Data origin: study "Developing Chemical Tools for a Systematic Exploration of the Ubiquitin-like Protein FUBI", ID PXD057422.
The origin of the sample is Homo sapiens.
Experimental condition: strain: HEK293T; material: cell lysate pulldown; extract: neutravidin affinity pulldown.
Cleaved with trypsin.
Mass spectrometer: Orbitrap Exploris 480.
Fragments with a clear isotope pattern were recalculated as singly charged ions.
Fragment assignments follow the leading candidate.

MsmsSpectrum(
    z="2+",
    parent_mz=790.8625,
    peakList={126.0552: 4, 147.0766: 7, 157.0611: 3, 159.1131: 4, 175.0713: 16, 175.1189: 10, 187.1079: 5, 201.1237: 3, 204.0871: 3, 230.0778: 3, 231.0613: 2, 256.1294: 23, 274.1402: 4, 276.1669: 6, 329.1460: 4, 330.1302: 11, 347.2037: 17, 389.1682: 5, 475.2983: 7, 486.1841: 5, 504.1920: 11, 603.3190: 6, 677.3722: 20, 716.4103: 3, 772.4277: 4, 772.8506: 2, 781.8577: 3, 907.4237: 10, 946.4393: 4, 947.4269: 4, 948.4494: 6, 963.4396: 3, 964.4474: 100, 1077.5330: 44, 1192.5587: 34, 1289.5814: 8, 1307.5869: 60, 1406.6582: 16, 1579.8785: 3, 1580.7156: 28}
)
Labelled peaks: no ion series assigned
Call: no reliable match
Neutral mass: 1579.710 Da